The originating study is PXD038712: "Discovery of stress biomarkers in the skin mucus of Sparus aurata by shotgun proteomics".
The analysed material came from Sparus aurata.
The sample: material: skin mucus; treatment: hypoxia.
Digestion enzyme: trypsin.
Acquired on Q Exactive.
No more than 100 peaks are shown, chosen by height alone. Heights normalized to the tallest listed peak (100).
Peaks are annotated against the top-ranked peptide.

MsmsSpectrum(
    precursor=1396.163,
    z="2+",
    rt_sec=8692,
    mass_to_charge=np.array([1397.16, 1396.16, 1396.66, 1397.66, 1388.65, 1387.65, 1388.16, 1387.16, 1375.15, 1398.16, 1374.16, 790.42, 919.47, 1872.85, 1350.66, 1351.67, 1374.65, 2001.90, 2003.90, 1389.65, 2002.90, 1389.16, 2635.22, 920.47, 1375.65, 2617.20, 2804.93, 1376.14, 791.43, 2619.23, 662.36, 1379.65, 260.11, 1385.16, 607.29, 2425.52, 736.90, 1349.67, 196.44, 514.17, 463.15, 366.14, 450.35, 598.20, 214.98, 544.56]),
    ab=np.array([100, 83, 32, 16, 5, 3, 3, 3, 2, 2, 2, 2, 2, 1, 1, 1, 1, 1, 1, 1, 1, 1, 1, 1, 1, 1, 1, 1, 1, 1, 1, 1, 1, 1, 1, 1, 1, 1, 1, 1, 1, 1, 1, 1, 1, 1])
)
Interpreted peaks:
y(5)	662.36
y(6)	790.42
y(7)	919.47
b(3)	366.14
b(5)	607.29
b(16)	1872.85
b(17)	2001.90
b(22)	2617.20
prec-18(2+)	1387.16
prec(2+)	1396.16
y(6) 13C	791.43
y(7) 13C	920.47
prec(2+) 13C	1396.66
prec(2+) 13C2	1397.16
prec(2+) 13C3	1397.66
b(17) 13C	2002.90
b(17) 13C2	2003.90
Rank 1: YAMQLQGLQC[+57.0215]QVTSLEEQLTC[+57.0215]LR + a sodium ion in place of a proton (+21.982 Da) (site open)
Confidence: toss-up, 40%
Other contenders: another sequence or form, toss-up, 60%